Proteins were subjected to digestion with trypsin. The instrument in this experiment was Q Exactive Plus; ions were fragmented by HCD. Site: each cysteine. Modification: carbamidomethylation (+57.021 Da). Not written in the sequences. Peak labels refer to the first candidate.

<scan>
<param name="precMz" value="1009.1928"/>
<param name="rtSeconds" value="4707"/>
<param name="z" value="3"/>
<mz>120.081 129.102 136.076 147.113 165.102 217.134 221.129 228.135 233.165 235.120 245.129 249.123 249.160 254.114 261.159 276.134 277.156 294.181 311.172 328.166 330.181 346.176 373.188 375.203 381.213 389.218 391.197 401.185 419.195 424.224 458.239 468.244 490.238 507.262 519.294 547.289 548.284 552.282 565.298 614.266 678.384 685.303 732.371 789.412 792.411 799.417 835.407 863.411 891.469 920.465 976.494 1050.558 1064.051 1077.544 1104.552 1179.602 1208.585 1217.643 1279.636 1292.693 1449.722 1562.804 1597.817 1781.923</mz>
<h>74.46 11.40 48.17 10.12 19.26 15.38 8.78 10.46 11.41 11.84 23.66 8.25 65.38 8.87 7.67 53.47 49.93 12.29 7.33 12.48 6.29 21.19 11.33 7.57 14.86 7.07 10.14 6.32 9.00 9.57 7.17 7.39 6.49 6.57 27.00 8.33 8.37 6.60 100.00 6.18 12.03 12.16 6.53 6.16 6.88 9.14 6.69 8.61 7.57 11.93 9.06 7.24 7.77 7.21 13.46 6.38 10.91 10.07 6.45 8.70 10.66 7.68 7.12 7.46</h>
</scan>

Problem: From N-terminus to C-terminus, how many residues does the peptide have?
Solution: A total of 26 residues.

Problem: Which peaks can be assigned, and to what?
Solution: 147.113 is y1 | 294.181 is y2 | 381.213 is y3 | 468.244 is y4 | 565.298 is y5 | 678.384 is y6 | 1050.558 is y9 | 1179.602 is y10 | 1292.693 is y11 | 799.417 is y14²⁺ | 1781.923 is y16 | 891.469 is y16²⁺ | 1064.051 is y19²⁺ | 277.156 is b2 | 424.224 is b3 | 552.282 is b4 | 129.102 is y1-H2O | 547.289 is y5-H2O | 789.412 is y7-NH3 | 249.160 is a2 | 217.134 is internal FP-CO | 221.129 is internal TF-CO | 228.135 is internal QV | 233.165 is internal LF-CO | 235.120 is internal PH | 245.129 is internal FP | 249.123 is internal TF | 261.159 is internal LF | 276.134 is internal FQ | 328.166 is internal TFP-H2O | 346.176 is internal TFP | 373.188 is internal MIQ | 375.203 is internal FQV | 389.218 is internal LFQ | 419.195 is internal PSSF | 490.238 is internal PSPHA | 548.284 is internal PHALE | 120.081 is imm F | 136.076 is imm Y

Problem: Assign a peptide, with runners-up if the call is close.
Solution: YLFQVTFPFTPSPHALEMIQIPSSFK
Probability correct: 0.99

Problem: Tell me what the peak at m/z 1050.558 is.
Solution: Peak at m/z 1050.558, assigned y9: the last 9 residues (MIQIPSSFK), charge 1+.

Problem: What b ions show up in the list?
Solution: b2, b3 and b4.

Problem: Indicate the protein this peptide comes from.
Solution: Unconventional myosin-Vc (MYO5C, Q9NQX4), residues 1710 to 1735.

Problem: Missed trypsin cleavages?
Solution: Missed sites: 0.